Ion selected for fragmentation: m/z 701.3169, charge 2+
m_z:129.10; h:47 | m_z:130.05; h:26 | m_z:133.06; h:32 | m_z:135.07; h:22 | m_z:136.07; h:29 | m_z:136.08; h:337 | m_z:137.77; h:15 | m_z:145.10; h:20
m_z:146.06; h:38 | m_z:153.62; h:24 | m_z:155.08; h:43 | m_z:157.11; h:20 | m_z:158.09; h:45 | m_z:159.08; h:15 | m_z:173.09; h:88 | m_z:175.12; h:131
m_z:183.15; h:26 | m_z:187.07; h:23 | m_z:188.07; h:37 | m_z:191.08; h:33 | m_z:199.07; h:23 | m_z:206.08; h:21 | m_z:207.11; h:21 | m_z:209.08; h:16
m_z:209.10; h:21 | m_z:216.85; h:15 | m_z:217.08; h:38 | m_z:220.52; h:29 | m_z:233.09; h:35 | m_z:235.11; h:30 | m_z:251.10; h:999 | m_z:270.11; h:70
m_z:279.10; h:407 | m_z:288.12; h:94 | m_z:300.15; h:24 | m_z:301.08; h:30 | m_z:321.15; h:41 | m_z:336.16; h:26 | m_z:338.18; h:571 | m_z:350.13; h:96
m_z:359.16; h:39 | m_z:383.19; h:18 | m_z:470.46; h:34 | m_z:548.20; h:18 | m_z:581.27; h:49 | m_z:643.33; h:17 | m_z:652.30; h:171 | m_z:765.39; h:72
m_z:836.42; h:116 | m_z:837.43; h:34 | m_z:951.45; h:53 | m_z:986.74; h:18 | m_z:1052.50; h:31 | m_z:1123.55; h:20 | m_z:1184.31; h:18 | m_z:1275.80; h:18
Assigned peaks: y1 (175.12), y2 (338.18), y4 (581.27), y5 (652.30), y6 (765.39), y8 (951.45), y9 (1052.50), b2 (279.10), b3 (350.13), y1-H2O (157.11), y1-NH3 (158.09), y2-NH3 (321.15), b5-H2O (548.20), a2 (251.10), internal-AT-CO (145.10), internal-AT-H2O (155.08), internal-DA-CO (159.08), internal-AT (173.09), internal-DA (187.07), internal-TD-H2O (199.07), internal-YA-CO (207.11), internal-TD (217.08), internal-YA (235.11), internal-ATD-H2O (270.11), internal-ATD (288.12), internal-DAI (300.15), internal-YAT (336.16), internal-ATDA (359.16), immonium Y (136.08)
ID: DYATDAIAQDYR
Estimated confidence: 99%
Next best: nothing close
Calculated mass: 1400.6208 Da | Mass error: -1.1 ppm | Bond coverage: 8 of 11 | Measured neutral mass: 1400.619 Da

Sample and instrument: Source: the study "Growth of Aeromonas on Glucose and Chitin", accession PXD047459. Organisms in this study: Aeromonas bestiarum and Aeromonas rivuli. Conditions of this sample: strain: DSM 13956; material: culture supernatant (secretome); medium: M9 minimal medium with amorphous chitin 0.5 g/L. Peptides were generated by digestion with trypsin. Acquisition: HCD on Q Exactive HF.